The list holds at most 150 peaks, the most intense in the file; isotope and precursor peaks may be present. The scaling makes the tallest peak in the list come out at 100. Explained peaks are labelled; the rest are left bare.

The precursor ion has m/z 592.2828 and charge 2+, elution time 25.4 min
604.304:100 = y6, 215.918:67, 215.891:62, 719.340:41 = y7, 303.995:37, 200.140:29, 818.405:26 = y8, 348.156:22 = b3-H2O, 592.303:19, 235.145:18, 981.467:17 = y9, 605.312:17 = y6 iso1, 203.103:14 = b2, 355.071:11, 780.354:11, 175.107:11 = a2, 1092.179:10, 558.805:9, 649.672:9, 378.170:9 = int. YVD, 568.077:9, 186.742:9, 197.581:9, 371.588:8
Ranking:
1) TTYVDPSGSTR (fairly confident, 90%)
Molecular formula: C49H78N14O20
Calculated mass: 1182.5517 Da
Error: -0.5 ppm
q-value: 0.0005
Taxon: Danio rerio
Order taken from the database: P6-R11

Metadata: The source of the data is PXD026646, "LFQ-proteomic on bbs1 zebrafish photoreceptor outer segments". The sample is from Danio rerio. Sample conditions: material: photoreceptor outer segments (retina); genotype: bbs1 knockout; time: adult, 5 months; extract: sucrose gradient enriched outer segments. The digest was prepared with trypsin. Instrument: Q Exactive HF, HCD.